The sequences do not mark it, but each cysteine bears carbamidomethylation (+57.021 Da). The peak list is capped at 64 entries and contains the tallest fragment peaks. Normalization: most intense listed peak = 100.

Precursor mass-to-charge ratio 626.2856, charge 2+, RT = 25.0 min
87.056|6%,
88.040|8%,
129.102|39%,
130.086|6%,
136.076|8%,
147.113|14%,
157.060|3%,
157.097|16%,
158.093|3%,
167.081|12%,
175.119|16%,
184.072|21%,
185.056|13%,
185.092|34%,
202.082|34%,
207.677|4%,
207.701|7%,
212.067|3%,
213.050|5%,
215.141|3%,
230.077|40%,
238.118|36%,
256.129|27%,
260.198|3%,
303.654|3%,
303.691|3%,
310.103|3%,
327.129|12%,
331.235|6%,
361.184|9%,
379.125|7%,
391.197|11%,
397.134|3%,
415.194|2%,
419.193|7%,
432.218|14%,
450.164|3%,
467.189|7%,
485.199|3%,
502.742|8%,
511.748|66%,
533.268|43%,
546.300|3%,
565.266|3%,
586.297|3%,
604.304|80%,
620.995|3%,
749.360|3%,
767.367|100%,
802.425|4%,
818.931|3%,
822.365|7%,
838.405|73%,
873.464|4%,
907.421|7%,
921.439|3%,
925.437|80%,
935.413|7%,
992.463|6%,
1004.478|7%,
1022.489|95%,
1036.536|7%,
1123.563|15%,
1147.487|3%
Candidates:
1. NDPSAYATAGER, probability 0.99
Mods: none | Formula: C51H78N16O21 | Precursor mass error: +3.1 ppm | Intensity explained: 80% | Bond coverage: 9 of 11 | Observed mass: 1250.557 Da
Peak labels: y1 (175.119); y3 (361.184); y4 (432.218); y5 (533.268); y6 (604.304); y7 (767.367); y8 (838.405); y9 (925.437); y10 (1022.489); y10^2 (511.748); b2 (230.077); b3 (327.129); b5 (485.199); y1-NH3 (158.093); y4-NH3 (415.194); y6-H2O (586.297); y7-H2O (749.360); y9-H2O (907.421); y10-H2O (1004.478); y10-H2O^2 (502.742); b2-H2O (212.067); b2-NH3 (213.050); b3-NH3 (310.103); b4-NH3 (397.134); b5-H2O (467.189); a1 (87.056); a2 (202.082); internal PS-CO (157.097); internal PS-H2O (167.081); internal PS (185.092); internal PSA-H2O (238.118); internal PSA (256.129); internal PSAY (419.193); Imm-D (88.040); Imm-Y (136.076)

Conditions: The sample material stems from Burkholderia sp. H5.7(2011). Conditions of this sample: strain: SRS-46; genome: SAMN08567954; material: cells; treatment: uranyl nitrate; dose: 1000 µM uranium; time: 1 day; medium: 4 M medium with 0.04% yeast extract. Protease: trypsin. The peptides were measured on Q Exactive.